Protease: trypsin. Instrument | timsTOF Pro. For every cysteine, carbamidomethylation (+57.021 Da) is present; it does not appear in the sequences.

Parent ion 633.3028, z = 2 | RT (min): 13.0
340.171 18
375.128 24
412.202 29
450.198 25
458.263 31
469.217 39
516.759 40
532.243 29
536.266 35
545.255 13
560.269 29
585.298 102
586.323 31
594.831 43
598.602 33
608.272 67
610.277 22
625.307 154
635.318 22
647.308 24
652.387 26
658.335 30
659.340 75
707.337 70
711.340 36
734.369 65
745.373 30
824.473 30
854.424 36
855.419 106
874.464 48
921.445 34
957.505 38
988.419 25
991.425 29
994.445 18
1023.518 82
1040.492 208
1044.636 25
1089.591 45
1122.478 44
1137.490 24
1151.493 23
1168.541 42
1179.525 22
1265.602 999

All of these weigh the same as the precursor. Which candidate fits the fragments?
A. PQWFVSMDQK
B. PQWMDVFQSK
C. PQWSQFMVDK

Option A, PQWFVSMDQK.

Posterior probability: 99%
Labelled peaks: 412.202 -> b3, 608.272 -> y5, 658.335 -> b5, 707.337 -> y6, 745.373 -> b6, 854.424 -> y7, 991.425 -> b8, 1040.492 -> y8, 1168.541 -> y9, 1265.602 -> p